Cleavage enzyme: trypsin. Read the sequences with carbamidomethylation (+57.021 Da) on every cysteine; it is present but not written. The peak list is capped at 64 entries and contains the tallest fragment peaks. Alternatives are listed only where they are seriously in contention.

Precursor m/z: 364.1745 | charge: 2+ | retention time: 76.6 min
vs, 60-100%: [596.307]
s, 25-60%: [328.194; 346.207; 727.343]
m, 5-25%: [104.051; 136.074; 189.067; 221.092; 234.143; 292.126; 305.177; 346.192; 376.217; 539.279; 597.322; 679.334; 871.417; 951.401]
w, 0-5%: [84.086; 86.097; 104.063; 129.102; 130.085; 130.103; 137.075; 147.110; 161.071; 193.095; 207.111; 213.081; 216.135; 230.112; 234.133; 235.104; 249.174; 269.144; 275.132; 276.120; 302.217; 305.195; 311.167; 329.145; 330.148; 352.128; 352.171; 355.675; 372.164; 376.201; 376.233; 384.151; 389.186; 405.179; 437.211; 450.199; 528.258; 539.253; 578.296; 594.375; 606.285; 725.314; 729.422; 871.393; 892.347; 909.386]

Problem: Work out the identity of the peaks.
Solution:
147.110: y1
234.143: y2
305.177: y3
376.217: y4
539.279: y5
596.307: y6
189.067: b2
352.128: b3
129.102: y1-H2O
130.085: y1-NH3
216.135: y2-H2O
578.296: y6-H2O
161.071: a2
727.343: precursor
230.112: int. AAS
292.126: int. GYA
104.051: Imm-M
136.074: Imm-Y

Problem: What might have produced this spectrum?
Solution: MGYAASK (confidence 0.99)

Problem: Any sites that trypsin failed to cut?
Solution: Zero missed sites.

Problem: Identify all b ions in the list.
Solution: b2 and b3.

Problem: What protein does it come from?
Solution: Aminotransferase (HPATCC43504_00870, A0AAD1DEH0, Helicobacter pylori), residues 245 to 251; it is shared, with other genes numbering 32.

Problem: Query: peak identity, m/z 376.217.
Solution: m/z 376.217 is labelled y4, which refers to the last 4 residues (AASK), charge 1+.